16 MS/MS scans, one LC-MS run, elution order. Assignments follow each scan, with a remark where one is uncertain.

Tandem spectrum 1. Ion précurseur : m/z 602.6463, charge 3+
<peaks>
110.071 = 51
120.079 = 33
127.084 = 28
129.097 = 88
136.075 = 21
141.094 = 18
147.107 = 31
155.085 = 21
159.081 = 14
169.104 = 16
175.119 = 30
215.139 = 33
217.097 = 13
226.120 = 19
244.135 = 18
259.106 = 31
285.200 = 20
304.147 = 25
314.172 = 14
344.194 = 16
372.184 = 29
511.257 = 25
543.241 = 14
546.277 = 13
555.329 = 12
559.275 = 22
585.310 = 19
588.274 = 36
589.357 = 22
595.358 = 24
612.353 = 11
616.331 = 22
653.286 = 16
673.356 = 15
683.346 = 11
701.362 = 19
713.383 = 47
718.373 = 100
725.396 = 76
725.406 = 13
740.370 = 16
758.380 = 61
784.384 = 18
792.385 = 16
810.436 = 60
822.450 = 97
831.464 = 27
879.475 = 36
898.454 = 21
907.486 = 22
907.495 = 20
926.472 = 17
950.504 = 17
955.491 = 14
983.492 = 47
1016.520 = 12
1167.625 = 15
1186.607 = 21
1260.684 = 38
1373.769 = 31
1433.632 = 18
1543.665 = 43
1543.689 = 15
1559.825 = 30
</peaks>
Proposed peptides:
1. APTASDLQNPPPPPSSTK via the M+1 peak (very likely, 90%)
Molecular formula: C78H125N21O28
Share of listed intensity explained: 11%
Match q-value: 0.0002
Observed mass: 1804.917 Da (M+1 peak)
Residues the ladder does not order: A1-P2, T3-D6, L7-Q8, P13-K18
Peak labels: {"543.241": "b6", "546.277": "y16 3+", "616.331": "y6", "713.383": "y7", "784.384": "b8", "810.436": "y8", "907.486": "y9"}

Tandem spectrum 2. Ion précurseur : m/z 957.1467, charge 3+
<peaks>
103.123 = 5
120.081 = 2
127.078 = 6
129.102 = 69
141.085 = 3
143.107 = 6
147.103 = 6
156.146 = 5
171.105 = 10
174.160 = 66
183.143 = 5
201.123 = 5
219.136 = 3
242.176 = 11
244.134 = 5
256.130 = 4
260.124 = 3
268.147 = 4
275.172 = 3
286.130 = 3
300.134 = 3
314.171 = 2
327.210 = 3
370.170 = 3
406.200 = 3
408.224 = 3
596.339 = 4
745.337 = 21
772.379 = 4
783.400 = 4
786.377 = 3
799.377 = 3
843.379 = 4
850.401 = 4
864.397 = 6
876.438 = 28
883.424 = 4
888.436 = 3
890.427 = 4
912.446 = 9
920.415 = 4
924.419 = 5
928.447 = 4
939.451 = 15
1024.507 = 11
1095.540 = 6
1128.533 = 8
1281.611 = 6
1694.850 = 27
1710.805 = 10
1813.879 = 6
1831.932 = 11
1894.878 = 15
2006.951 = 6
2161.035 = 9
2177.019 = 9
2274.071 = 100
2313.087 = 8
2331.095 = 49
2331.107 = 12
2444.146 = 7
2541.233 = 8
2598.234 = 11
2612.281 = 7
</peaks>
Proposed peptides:
1. GLTGPIGPP[+15.9949]GP[+15.9949]AGAP[+15.9949]GDKGEAGPSGPAGPTGAR (long shot, 30%)
2. GLTGPIGP[+15.9949]P[+15.9949]GPAGAP[+15.9949]GDKGEAGPSGPAGPTGAR (long shot, 5%)
Observed mass: 2868.418 Da
Peak labels for the first candidate: {"256.130": "int. TGP", "408.224": "b5-H2O", "596.339": "b7", "783.400": "y9", "786.377": "b18-NH3 2+", "883.424": "y20 2+", "1024.507": "y12", "1095.540": "y13", "1128.533": "y26-H2O 2+", "1281.611": "y15", "2006.951": "y23", "2177.019": "y25", "2274.071": "y26", "2313.087": "y27-H2O", "2331.095": "y27", "2444.146": "y28", "2541.233": "y29", "2598.234": "y30"}

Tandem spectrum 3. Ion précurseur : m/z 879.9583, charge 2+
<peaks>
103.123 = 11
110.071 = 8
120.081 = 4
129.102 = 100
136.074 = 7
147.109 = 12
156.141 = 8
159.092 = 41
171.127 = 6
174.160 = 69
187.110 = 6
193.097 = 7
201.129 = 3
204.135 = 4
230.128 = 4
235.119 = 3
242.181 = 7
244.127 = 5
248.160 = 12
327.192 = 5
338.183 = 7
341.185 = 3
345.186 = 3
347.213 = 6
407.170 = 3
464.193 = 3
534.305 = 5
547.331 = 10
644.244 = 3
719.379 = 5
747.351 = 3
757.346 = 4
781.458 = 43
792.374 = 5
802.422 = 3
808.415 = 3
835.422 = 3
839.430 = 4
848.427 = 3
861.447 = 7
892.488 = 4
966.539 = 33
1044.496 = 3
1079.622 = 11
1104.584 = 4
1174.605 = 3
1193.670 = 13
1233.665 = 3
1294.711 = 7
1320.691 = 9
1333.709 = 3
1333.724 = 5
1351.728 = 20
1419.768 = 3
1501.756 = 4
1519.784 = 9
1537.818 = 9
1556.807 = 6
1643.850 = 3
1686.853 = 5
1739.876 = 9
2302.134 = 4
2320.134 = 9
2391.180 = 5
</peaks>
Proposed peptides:
1. GYWGTNLGQPHSLVTK via the M+1 peak (near certain, 99%)
Molecular formula: C80H120N22O23
Share of listed intensity explained: 54%
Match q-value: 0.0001
Observed mass: 1757.902 Da (M+1 peak)
Residues the ladder does not order: G1-Y2, G8-Q9, P10-V14, T15-K16
Peak labels: {"110.071": "immonium H", "129.102": "y1-H2O", "136.074": "immonium Y", "159.092": "immonium W", "193.097": "a2", "248.160": "y2", "338.183": "int. HSL", "407.170": "b3", "464.193": "b4", "534.305": "int. PHSLV", "781.458": "y7", "792.374": "b7", "892.488": "y8-NH3", "966.539": "y9", "1079.622": "y10", "1193.670": "y11", "1294.711": "y12", "1333.724": "y13-H2O", "1351.728": "y13", "1537.818": "y14"}

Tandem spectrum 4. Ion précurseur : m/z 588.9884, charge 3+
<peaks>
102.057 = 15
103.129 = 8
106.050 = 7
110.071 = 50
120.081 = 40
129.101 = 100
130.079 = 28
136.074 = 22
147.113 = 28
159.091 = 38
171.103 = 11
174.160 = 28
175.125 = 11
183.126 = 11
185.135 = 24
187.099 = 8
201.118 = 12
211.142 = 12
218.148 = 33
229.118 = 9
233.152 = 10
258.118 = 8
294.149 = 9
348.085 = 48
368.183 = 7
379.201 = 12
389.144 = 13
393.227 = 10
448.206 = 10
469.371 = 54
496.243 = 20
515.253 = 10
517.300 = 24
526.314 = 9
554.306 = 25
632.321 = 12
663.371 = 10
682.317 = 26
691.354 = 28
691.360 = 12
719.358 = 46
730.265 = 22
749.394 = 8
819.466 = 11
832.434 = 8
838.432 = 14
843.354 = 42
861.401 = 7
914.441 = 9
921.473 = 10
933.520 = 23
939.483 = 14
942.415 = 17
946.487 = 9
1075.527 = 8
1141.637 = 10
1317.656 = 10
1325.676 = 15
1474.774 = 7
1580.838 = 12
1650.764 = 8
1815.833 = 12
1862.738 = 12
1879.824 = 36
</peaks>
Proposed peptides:
1. ALVK[+27.9949]HLENISDADIAK (very likely, 90%)
Molecular formula: C77H129N21O26
Share of listed intensity explained: 32%
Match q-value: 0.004
Observed mass: 1763.943 Da
Residues the ladder does not order: A1-L2, V3-K4, H5-L6, A12-I14
Peak labels: {"110.071": "immonium H", "129.101": "y1-H2O", "147.113": "y1", "218.148": "y2", "393.227": "int. VK[+27.9949]H", "517.300": "y5", "632.321": "y6", "719.358": "y7", "819.466": "b7", "832.434": "y8", "933.520": "b8", "946.487": "y9", "1075.527": "y10", "1325.676": "y12", "1580.838": "y14"}

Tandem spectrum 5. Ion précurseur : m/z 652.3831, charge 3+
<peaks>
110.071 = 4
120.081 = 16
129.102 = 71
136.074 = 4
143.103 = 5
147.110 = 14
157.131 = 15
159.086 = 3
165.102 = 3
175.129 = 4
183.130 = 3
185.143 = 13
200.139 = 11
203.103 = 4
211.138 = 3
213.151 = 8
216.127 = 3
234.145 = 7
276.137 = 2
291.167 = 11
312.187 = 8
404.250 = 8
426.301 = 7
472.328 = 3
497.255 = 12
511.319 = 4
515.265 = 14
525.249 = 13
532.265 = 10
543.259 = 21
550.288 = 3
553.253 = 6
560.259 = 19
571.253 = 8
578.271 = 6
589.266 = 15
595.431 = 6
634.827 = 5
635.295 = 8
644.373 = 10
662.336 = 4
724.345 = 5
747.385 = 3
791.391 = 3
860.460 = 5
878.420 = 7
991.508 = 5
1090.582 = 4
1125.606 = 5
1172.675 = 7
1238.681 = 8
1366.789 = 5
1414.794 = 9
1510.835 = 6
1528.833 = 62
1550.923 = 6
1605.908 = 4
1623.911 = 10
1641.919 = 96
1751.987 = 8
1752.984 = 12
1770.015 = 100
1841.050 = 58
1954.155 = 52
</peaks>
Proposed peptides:
1. LAKLNQLLRIEEELGSK via the M+1 peak (near certain, 99%)
Molecular formula: C86H152N24O27
Share of listed intensity explained: 55%
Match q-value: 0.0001
Observed mass: 1954.127 Da (M+1 peak)
Residues the ladder does not order: Q6-E11
Peak labels: {"129.102": "y1-H2O", "147.110": "y1", "200.139": "int. AK", "234.145": "y2", "291.167": "y3", "404.250": "y4", "662.336": "y6", "1414.794": "y12", "1510.835": "y13-H2O", "1528.833": "y13", "1623.911": "y14-H2O", "1641.919": "y14", "1752.984": "y15-NH3", "1770.015": "y15", "1841.050": "y16"}

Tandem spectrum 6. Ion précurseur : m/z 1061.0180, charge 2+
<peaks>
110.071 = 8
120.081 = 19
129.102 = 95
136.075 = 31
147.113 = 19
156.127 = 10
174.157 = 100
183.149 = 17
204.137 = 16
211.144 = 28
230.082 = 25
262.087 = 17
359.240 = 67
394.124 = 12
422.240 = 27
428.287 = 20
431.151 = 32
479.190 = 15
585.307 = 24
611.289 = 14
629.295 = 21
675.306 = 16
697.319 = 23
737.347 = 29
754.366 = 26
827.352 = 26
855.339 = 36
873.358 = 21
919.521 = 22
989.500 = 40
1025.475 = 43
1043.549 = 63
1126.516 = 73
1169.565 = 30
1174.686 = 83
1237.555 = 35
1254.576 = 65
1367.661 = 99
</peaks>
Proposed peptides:
1. DNNSPIILQTSN[-17.0265]GGAAYFAGK (long shot, 35%)
Observed mass: 2120.021 Da
Peak labels: {"120.081": "immonium F", "129.102": "y1-H2O", "136.075": "immonium Y", "147.113": "y1", "204.137": "y2", "422.240": "y4", "431.151": "b4", "585.307": "y5", "737.347": "b7-NH3", "754.366": "b7", "1025.475": "y11", "1126.516": "y12", "1237.555": "y13-NH3", "1254.576": "y13", "1367.661": "y14"}

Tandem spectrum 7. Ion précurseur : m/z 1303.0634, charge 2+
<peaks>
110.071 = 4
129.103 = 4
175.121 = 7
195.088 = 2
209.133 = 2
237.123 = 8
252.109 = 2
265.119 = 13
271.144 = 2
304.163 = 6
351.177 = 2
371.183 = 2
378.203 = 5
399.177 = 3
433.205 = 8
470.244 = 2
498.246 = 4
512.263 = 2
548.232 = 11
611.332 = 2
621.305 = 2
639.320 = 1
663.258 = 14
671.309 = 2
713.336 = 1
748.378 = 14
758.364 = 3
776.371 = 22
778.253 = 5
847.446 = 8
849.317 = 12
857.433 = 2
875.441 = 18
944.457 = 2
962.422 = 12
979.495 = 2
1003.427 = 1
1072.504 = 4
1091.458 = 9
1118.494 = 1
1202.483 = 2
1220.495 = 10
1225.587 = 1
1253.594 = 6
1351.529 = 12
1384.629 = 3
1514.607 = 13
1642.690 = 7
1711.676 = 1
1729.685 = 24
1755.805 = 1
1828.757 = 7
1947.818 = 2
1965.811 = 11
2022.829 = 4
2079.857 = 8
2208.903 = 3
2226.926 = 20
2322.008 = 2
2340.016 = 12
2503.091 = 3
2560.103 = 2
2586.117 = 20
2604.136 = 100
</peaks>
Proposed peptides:
1. TYIFGGHVSQYMEELADDDEER via the M+1 peak (near certain, 99%)
Molecular formula: C112H162N28O42S
Share of listed intensity explained: 84%
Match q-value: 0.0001
Observed mass: 2604.112 Da (M+1 peak)
Residues the ladder does not order: S9-Q10, E14-L15, A16-D17
Peak labels: {"110.071": "immonium H", "175.121": "y1", "195.088": "int. GH", "237.123": "a2", "252.109": "int. GGH", "265.119": "b2", "304.163": "y2", "351.177": "int. GGHV", "378.203": "b3", "399.177": "int. FGGH", "433.205": "y3", "548.232": "y4", "621.305": "b6-H2O", "639.320": "b6", "663.258": "y5", "748.378": "a7", "758.364": "b7-H2O", "776.371": "b7", "847.446": "a8", "849.317": "y7", "857.433": "b8-H2O", "875.441": "b8", "944.457": "b9-H2O", "1091.458": "y9", "1202.483": "y10-H2O", "1220.495": "y10", "1253.594": "b11", "1351.529": "y11", "1384.629": "b12", "1514.607": "y12", "1711.676": "y14-H2O", "1729.685": "y14", "1755.805": "b15", "1828.757": "y15", "1947.818": "y16-H2O", "1965.811": "y16", "2022.829": "y17", "2079.857": "y18", "2208.903": "y19-H2O", "2226.926": "y19", "2322.008": "y20-H2O", "2340.016": "y20", "2503.091": "y21", "2604.136": "precursor"}

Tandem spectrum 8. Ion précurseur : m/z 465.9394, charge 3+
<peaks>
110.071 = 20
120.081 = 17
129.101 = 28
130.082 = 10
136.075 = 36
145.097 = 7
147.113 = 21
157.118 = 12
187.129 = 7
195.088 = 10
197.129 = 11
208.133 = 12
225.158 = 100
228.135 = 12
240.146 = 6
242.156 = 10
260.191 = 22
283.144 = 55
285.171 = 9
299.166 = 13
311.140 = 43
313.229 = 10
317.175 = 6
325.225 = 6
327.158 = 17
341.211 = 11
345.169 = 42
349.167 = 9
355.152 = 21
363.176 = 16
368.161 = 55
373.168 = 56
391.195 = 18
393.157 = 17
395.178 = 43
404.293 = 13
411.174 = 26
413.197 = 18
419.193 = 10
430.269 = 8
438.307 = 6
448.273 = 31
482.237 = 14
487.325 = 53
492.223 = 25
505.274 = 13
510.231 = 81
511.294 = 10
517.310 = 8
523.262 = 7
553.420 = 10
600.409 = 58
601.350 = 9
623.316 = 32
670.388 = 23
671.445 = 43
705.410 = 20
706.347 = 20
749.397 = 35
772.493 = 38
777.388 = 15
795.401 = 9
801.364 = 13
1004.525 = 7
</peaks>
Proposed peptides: unknown
Observed mass: 1394.796 Da

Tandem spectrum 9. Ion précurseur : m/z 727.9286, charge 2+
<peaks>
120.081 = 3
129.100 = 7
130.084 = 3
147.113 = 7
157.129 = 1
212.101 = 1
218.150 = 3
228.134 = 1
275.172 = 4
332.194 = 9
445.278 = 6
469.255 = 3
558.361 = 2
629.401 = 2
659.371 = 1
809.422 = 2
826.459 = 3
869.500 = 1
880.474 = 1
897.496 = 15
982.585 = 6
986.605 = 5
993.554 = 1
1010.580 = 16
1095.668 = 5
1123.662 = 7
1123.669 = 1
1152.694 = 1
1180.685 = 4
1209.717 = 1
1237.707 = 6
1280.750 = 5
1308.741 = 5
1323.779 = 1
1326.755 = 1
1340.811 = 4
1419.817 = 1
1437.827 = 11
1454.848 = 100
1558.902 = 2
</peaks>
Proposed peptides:
1. NPTRPFLAILGGAK (near certain, 99%)
Molecular formula: C67H111N19O17
Share of listed intensity explained: 88%
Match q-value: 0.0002
Observed mass: 1453.843 Da
Residues the ladder does not order: T3-R4, P5-L7
Peak labels: {"120.081": "immonium F", "147.113": "y1", "212.101": "b2", "218.150": "y2", "228.134": "int. LGG", "275.172": "y3", "332.194": "y4", "445.278": "y5", "469.255": "b4", "558.361": "y6", "629.401": "y7", "826.459": "b7", "869.500": "a8", "880.474": "b8-NH3", "897.496": "b8", "982.585": "a9", "986.605": "y10", "993.554": "b9-NH3", "1010.580": "b9", "1095.668": "a10", "1123.662": "b10", "1152.694": "a11", "1180.685": "b11", "1209.717": "a12", "1237.707": "b12", "1280.750": "a13", "1308.741": "b13", "1323.779": "y13-NH3", "1340.811": "y13", "1454.848": "precursor"}

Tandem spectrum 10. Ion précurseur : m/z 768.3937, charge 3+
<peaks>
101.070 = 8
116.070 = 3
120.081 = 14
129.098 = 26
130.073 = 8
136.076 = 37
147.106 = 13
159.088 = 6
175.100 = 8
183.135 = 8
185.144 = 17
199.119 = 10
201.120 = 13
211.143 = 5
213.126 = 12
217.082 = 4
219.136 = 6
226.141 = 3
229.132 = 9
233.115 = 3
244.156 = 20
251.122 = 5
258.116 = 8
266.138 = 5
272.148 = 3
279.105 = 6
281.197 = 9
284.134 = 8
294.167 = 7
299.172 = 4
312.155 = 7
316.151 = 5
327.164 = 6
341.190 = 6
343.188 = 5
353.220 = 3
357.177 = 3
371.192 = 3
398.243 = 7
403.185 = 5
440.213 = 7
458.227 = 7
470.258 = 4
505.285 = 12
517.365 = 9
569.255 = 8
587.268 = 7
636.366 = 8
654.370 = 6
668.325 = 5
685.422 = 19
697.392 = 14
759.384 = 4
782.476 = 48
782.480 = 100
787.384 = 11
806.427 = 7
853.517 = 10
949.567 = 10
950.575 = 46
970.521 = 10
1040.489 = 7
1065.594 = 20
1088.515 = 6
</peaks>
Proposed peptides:
1. ESLQESLYSSIDPAPPLSLQK via the M+1 peak (very likely, 90%)
Molecular formula: C102H164N24O36
Share of listed intensity explained: 37%
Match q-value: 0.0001
Observed mass: 2302.159 Da (M+1 peak)
Residues the ladder does not order: E1-S2, L3-Q4, S6-L7, Y8-I11, P16-K21
Peak labels: {"101.070": "immonium Q", "136.076": "immonium Y", "217.082": "b2", "312.155": "b3-H2O", "316.151": "int. SID", "371.192": "int. LQE", "403.185": "int. SSID", "440.213": "b4-H2O", "458.227": "b4", "569.255": "b5-H2O", "587.268": "b5", "685.422": "y6", "759.384": "a7", "782.476": "y7", "787.384": "b7", "806.427": "y15-NH3 2+", "853.517": "y8", "950.575": "y9", "1065.594": "y10"}

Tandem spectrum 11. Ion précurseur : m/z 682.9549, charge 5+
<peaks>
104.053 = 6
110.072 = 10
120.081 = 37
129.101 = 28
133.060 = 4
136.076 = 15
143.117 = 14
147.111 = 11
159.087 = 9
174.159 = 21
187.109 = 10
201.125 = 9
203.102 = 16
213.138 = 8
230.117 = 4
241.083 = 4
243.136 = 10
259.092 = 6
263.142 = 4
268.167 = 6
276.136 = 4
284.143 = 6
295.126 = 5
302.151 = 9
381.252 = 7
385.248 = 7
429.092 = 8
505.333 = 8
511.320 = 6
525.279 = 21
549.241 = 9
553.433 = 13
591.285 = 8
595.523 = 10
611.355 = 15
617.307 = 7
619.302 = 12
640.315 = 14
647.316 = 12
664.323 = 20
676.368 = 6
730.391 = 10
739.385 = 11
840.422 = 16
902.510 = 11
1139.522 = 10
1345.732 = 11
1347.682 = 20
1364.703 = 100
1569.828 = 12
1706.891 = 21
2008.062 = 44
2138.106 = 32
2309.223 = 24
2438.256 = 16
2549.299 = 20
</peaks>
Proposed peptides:
1. IINNAFGIEEGLMTTVHSITATQKTVDGPSHK via the M+1 peak (very likely, 90%)
Molecular formula: C148H241N41O49S
Share of listed intensity explained: 39%
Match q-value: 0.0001
Observed mass: 3409.738 Da (M+1 peak)
Residues the ladder does not order: I1-G7, I8-E9, G11-M13, T14-V16, S18-K24, G28-H31
Peak labels: {"104.053": "immonium M", "110.072": "immonium H", "120.081": "immonium F", "129.101": "y1-H2O", "147.111": "y1", "263.142": "y5 2+", "276.136": "int. AFG", "525.279": "y5", "640.315": "y6", "730.391": "b7", "739.385": "y7", "840.422": "y8", "1569.828": "y15", "1706.891": "y16", "2008.062": "y19", "2309.223": "y22", "2438.256": "y23", "2549.299": "y24-H2O"}

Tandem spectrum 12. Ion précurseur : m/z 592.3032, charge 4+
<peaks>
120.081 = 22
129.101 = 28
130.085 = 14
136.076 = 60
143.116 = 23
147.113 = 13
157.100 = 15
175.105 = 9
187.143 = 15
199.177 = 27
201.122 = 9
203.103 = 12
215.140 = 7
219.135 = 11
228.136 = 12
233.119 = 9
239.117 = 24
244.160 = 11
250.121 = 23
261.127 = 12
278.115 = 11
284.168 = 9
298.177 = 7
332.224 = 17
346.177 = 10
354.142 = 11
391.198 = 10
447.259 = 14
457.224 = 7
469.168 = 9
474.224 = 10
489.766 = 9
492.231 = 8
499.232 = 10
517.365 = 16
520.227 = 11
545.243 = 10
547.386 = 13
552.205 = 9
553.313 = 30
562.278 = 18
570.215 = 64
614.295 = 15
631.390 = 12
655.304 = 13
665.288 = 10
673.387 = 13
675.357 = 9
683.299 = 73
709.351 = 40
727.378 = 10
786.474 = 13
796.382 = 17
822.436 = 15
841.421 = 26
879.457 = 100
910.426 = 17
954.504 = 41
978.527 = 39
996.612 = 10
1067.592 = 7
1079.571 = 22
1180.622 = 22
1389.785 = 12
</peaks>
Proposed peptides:
1. THDTDILNYLTTVGLFDDGKK (near certain, 99%)
Molecular formula: C105H164N26O36
Share of listed intensity explained: 64%
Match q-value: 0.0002
Observed mass: 2365.184 Da
Residues the ladder does not order: T1-H2, T4-D5, Y9-L10, D18-K20
Peak labels: {"120.081": "immonium F", "129.101": "y1-H2O", "130.085": "y1-NH3", "136.076": "immonium Y", "147.113": "y1", "187.143": "int. LT-CO", "201.122": "int. TV", "203.103": "int. TT", "215.140": "int. LT", "228.136": "int. LN", "239.117": "b2", "250.121": "int. NY-CO", "278.115": "int. NY", "346.177": "y6-H2O 2+", "354.142": "b3", "391.198": "int. LNY", "447.259": "y4", "469.168": "int. HDTD", "489.766": "y9 2+", "552.205": "b5-H2O", "562.278": "y5", "570.215": "b5", "655.304": "a6", "665.288": "b6-H2O", "683.299": "b6", "709.351": "y6", "796.382": "b7", "822.436": "y7", "879.457": "y8", "910.426": "b8", "978.527": "y9", "1079.571": "y10", "1180.622": "y11"}

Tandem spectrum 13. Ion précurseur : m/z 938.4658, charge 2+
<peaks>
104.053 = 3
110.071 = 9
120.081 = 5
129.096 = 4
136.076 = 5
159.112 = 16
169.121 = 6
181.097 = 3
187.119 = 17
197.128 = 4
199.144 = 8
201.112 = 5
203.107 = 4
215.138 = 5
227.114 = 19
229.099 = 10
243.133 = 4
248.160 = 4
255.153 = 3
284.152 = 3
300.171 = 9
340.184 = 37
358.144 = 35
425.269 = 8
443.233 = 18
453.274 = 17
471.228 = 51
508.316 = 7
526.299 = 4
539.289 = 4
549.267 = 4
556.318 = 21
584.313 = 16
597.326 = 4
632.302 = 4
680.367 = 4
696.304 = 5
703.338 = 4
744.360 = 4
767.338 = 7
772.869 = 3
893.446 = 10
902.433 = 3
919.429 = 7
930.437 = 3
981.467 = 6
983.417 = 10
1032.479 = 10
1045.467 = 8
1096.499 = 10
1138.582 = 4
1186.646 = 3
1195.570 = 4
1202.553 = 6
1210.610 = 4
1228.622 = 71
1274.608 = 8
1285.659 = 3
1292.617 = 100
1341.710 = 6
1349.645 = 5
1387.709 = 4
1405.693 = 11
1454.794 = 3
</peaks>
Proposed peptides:
1. MPELIPVLSEAM[+15.9949]WDTK (likely, 70%)
2. MPELIPVLSESMWDTK (long shot, 5%)
Observed mass: 1874.917 Da
Peak labels for the first candidate: {"104.053": "immonium M", "197.128": "int. PV", "215.138": "int. EL-CO", "229.099": "b2", "243.133": "int. EL", "248.160": "y2", "358.144": "b3", "443.233": "a4", "453.274": "int. PELI", "471.228": "b4", "549.267": "y4", "556.318": "a5", "584.313": "b5", "597.326": "int. PVLSEA", "632.302": "y5-CH4SO", "696.304": "y5", "703.338": "y6-CH4SO", "767.338": "y6", "983.417": "y8", "1096.499": "y9", "1195.570": "y10", "1228.622": "y11-CH4SO", "1274.608": "y11-H2O", "1292.617": "y11", "1341.710": "y12-CH4SO", "1387.709": "y12-H2O", "1405.693": "y12", "1454.794": "y13-CH4SO"}

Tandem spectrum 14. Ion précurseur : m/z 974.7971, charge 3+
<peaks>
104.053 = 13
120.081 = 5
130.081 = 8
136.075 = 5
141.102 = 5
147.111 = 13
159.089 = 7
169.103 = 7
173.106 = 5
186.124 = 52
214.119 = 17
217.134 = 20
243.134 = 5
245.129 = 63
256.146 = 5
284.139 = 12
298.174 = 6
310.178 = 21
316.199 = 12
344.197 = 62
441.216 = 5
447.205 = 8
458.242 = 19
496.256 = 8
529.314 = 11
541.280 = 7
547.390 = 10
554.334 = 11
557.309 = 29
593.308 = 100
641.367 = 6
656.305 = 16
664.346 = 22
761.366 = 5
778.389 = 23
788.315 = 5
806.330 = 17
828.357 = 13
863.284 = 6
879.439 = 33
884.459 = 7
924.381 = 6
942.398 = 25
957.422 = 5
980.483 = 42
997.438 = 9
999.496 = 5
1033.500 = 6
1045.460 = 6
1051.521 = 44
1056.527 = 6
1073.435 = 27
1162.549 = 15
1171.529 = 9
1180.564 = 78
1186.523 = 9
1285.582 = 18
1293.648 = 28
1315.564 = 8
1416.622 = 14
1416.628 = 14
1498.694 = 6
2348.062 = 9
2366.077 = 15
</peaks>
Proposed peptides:
1. NVPFVPISGWN[+0.9840]GDNMIEATTNAPWYK (likely, 75%)
2. NVPFVPISGWNGDN[+0.9840]MIEATTNAPWYK (long shot, 15%)
Observed mass: 2921.369 Da
Peak labels for the first candidate: {"104.053": "immonium M", "120.081": "immonium F", "136.075": "immonium Y", "147.111": "y1", "186.124": "a2", "214.119": "b2", "217.134": "int. PF-CO", "243.134": "int. IE", "245.129": "int. PF", "256.146": "int. PW-CO", "284.139": "int. PW", "298.174": "int. PIS", "310.178": "y2", "344.197": "int. VPF", "441.216": "b4-NH3", "447.205": "int. PWY", "458.242": "b4", "496.256": "y3", "529.314": "a5", "541.280": "int. PISGW", "554.334": "int. PFVPI", "557.309": "b5", "593.308": "y4", "641.367": "int. PFVPIS", "656.305": "int. PISGWN[+0.9840]", "664.346": "y5", "761.366": "y6-NH3", "778.389": "y6", "879.439": "y7", "980.483": "y8", "997.438": "y17-H2O 2+", "1051.521": "y9", "1162.549": "y10-H2O", "1180.564": "y10", "1293.648": "y11", "1498.694": "b14", "2348.062": "y21-H2O", "2366.077": "y21"}

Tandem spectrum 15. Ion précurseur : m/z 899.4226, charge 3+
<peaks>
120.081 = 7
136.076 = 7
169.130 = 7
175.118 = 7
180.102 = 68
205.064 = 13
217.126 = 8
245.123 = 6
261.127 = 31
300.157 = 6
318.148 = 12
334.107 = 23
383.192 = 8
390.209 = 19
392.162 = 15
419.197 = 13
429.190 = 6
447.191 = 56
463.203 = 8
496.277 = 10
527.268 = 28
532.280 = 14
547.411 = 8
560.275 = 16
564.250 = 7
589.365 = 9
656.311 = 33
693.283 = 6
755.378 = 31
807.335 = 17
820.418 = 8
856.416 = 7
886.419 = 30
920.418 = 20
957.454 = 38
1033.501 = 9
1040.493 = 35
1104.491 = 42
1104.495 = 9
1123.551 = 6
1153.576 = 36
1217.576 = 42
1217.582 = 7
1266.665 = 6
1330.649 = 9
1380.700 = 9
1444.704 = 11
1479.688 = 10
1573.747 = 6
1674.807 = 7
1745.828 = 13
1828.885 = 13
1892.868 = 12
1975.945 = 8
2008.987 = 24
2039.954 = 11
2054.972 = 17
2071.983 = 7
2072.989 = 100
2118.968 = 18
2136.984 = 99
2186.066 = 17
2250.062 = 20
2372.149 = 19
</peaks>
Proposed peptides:
1. IMGELPFM[+31.9898]ATENIIM[+15.9949]AMVEHGASR (toss-up, 45%)
2. IM[+31.9898]GELPFMATENIIM[+15.9949]AMVEHGASR (toss-up, 40%)
Observed mass: 2695.246 Da
Peak labels for the first candidate: {"120.081": "immonium F", "175.118": "y1", "245.123": "y2-NH3", "300.157": "int. GEL", "390.209": "y4", "463.203": "int. IM[+15.9949]AM", "527.268": "y5", "656.311": "y6", "755.378": "y7", "886.419": "y8", "957.454": "y9", "1040.493": "y10-CH4SO", "1104.491": "y10", "1153.576": "y11-CH4SO", "1217.576": "y11", "1266.665": "y12-CH4SO", "1330.649": "y12", "1380.700": "y13-CH4SO", "1444.704": "y13", "1479.688": "b13", "1573.747": "y14", "1745.828": "y16"}

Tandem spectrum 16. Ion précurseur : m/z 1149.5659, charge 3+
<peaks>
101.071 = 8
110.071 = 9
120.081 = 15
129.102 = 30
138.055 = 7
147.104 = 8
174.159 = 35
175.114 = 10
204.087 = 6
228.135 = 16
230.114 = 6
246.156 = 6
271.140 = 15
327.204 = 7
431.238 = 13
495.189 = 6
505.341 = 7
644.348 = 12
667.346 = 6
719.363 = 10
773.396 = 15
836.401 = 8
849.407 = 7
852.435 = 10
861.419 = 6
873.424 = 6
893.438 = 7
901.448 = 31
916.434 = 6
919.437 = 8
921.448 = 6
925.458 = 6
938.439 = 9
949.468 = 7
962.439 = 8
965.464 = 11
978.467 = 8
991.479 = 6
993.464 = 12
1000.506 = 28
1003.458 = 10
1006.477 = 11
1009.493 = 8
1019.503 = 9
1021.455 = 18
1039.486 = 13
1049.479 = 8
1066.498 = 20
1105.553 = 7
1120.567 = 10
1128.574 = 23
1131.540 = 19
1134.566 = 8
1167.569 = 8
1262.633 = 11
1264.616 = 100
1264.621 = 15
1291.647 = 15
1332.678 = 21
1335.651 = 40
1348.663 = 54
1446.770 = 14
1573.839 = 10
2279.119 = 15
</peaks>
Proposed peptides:
1. VMQTAAFSLAEVTYATGENIGYQVQENVANAR via the M+1 peak (likely, 80%)
2. VMQTAAFSLAEVTYATGEN[+0.9840]IGYQVQENVANAR (long shot, 5%)
Observed mass: 3445.676 Da (M+1 peak)
Peak labels for the first candidate: {"101.071": "immonium Q", "120.081": "immonium F", "230.114": "int. ATG", "246.156": "y2", "431.238": "y4", "644.348": "y6", "773.396": "y7", "836.401": "b8", "901.448": "y8", "949.468": "b9", "1000.506": "y9", "1128.574": "y10", "1131.540": "b11-H2O", "1291.647": "y11", "1348.663": "y12", "2279.119": "y21-H2O"}

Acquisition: Protein digestion was performed with trypsin.